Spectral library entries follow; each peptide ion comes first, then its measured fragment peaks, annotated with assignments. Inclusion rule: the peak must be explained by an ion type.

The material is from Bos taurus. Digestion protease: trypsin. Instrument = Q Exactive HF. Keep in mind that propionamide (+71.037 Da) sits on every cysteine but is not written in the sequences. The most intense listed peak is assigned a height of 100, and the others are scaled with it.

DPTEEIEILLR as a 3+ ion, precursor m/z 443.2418
102.06: 52 "Imm-E"; 175.12: 45 "y1"; 199.11: 9 "int(PT)"; 199.18: 10 "int(IL-28)";
201.15: 13 "y3^2+"; 227.18: 15 "int(IL)"; 271.18: 15 "y2-17"; 288.20: 46 "y2";
296.12: 13 "b3-18"; 314.13: 12 "b3"; 401.29: 100 "y3"; 425.16: 15 "b4-18";
514.37: 78 "y4"; 572.22: 60 "b5"; 625.40: 21 "y5-18"; 643.41: 45 "y5"
Est. probability: 99%